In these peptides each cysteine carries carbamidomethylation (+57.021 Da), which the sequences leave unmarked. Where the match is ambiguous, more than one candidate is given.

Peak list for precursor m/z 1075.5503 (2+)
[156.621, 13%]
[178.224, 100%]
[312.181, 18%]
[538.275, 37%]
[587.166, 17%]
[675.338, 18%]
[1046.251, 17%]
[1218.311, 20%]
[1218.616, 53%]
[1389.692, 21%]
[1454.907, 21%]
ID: K(gg)LYLEGNPLWFHPEHR, 90%
Modifications: a diglycine remnant of ubiquitin on K1 | Molecular formula: C101H144N28O25 | Monoisotopic mass: 2149.0857 Da | Bond coverage: 5 of 15 | Source protein: Serine/threonine-protein kinase 11-interacting protein (STK11IP, Q8N1F8) | Location: 283-298 | Species: Homo sapiens
Peak identities:
- 312.181: y2
- 538.275: y4
- 675.338: y5
- 1218.616: y9
- 1389.692: y11

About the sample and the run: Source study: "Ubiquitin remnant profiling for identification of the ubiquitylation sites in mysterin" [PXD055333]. The sample was sourced from Homo sapiens. The protein sample was treated with trypsin for digestion. The mass spectrometer used was Orbitrap Fusion Lumos, with HCD as the fragmentation method.